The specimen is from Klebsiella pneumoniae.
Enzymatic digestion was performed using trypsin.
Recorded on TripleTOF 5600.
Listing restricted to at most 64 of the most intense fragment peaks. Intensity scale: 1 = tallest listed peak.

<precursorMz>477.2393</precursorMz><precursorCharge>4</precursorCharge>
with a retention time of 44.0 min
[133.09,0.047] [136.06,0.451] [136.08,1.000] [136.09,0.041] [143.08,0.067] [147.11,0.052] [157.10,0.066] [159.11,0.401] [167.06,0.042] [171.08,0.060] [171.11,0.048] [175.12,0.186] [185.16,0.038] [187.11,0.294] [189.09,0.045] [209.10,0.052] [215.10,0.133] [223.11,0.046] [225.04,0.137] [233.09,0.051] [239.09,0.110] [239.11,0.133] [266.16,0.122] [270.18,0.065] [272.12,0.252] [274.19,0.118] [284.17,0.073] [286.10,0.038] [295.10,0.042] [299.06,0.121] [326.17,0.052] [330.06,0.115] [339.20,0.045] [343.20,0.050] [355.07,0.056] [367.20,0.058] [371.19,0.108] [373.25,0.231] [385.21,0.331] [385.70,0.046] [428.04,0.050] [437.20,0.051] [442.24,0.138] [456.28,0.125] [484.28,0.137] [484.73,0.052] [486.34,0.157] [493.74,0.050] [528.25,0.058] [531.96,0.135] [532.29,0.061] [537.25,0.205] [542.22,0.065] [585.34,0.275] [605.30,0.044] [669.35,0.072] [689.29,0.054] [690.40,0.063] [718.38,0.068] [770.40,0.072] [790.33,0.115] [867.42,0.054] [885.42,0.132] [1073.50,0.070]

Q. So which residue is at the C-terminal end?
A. K, lysine.

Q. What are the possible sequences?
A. LGVDVYSVSTDTHFTHK
Est. probability: 0.99

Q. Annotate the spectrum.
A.
136.08 imm. Y
147.11 y_1
171.11 b_2
266.16 y_2-H2O
270.18 b_3
272.12 internal GVD
284.17 y_2
326.17 y_5-H2O++
367.20 b_4-H2O
371.19 internal GVDV
385.21 b_4
385.70 y_6++
456.28 a_5
484.28 b_5
484.73 y_8-H2O++
493.74 y_8++
528.25 y_9-H2O++
532.29 y_4
537.25 y_9++
669.35 y_5
770.40 y_6
867.42 y_7-H2O
885.42 y_7
1073.50 y_9

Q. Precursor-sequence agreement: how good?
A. Against the calculated m/z of 477.2390, the error is +0.7 ppm.

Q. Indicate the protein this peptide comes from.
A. Alkyl hydroperoxide reductase C (ahpC, A0A7X1HSQ3), residues 64 to 80.